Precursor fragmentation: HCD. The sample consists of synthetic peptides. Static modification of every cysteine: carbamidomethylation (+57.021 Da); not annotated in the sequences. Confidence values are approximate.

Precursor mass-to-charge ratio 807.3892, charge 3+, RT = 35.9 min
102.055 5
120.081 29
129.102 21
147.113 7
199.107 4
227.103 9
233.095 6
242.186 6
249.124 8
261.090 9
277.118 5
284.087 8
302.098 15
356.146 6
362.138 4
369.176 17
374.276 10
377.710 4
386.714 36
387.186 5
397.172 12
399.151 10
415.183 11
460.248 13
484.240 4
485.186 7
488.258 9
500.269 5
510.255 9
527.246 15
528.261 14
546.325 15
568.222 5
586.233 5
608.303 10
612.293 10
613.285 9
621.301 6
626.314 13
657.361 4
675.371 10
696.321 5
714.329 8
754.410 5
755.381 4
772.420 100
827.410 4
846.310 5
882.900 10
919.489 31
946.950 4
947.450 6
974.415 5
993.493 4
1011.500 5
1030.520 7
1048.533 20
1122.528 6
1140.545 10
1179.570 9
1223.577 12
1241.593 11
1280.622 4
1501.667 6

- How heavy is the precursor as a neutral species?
  2419.146 Da, from (m/z − 1.00728) × 3.

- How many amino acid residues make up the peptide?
  Residues: 21.

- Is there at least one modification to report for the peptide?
  None to report.

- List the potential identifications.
  #1 EGDILKPEEETMEFPEGDKVK | 0.99

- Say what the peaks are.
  {"102.055": "a1", "120.081": "imm. F", "129.102": "y1-18", "147.113": "y1", "199.107": "internal-PE-28", "227.103": "internal-PE", "233.095": "internal-TM", "242.186": "internal-LK", "249.124": "internal-EF-28", "261.090": "internal-ME", "277.118": "internal-EF", "284.087": "b3-18", "302.098": "b3", "356.146": "internal-PEE", "362.138": "internal-ETM", "374.276": "y3", "377.710": "y7-18(2+)", "386.714": "y7(2+)", "387.186": "a4", "397.172": "b4-18", "399.151": "internal-PEGD", "415.183": "b4", "460.248": "y8(2+)", "484.240": "internal-KPEE", "485.186": "internal-PEEE", "500.269": "a5", "510.255": "b5-18", "527.246": "internal-PEGDK", "528.261": "b5", "546.325": "y5", "586.233": "internal-PEEET", "612.293": "b11-18(2+)", "621.301": "b11(2+)", "626.314": "internal-PEGDKV", "657.361": "y6-18", "675.371": "y6", "754.410": "y7-18", "772.420": "y7", "882.900": "y15(2+)", "919.489": "y8", "946.950": "y16(2+)", "947.450": "y16(2+) iso1", "993.493": "b9-18", "1011.500": "b9", "1030.520": "y9-18", "1048.533": "y9", "1122.528": "b10-18", "1140.545": "b10", "1179.570": "y10", "1223.577": "b11-18", "1241.593": "b11", "1280.622": "y11", "1501.667": "b13"}

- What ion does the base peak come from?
  The ion y7 gives the peak at m/z 772.420; it corresponds to the last 7 residues (PEGDKVK), charge 1+.